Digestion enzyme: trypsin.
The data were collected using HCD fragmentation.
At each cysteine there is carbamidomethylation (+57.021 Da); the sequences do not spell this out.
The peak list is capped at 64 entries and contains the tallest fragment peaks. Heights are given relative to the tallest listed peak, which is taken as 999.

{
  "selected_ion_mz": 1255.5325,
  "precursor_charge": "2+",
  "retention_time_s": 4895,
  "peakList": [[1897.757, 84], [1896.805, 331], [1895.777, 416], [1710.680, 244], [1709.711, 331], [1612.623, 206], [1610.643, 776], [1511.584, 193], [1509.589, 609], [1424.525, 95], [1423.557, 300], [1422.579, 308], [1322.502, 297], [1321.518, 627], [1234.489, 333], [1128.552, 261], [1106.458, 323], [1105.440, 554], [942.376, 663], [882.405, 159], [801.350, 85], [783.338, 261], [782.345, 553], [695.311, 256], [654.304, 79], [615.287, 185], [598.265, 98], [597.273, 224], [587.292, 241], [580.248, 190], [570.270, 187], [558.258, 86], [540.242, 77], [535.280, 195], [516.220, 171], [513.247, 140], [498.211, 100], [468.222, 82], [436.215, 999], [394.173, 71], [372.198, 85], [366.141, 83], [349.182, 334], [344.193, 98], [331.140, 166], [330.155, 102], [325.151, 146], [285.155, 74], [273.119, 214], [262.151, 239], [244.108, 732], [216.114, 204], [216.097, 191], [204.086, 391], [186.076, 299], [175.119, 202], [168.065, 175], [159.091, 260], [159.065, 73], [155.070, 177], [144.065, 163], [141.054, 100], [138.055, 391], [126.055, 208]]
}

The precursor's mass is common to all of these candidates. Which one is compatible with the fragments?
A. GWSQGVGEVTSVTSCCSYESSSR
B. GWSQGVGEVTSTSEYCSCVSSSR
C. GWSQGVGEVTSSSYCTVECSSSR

B. Per candidate, the matched b and y ions number 14 for A, 20 for B and 14 for C.

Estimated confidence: 99%
What each peak is:
* 175.119 = y1
* 262.151 = y2
* 349.182 = y3
* 436.215 = y4
* 535.280 = y5
* 695.311 = y6
* 782.345 = y7
* 942.376 = y8
* 1105.440 = y9
* 1234.489 = y10
* 1321.518 = y11
* 1509.589 = y13
* 1610.643 = y14
* 1709.711 = y15
* 1895.777 = y17
* 244.108 = b2
* 331.140 = b3
* 516.220 = b5
* 615.287 = b6
* 801.350 = b8
* 498.211 = b5-H2O
* 597.273 = b6-H2O
* 598.265 = b6-NH3
* 654.304 = b7-H2O
* 783.338 = b8-H2O
* 882.405 = b9-H2O
* 216.114 = a2
* 587.292 = a6
* 216.097 = int(SQ)
* 273.119 = int(SQG)
* 285.155 = int(QGV)
* 159.091 = imm W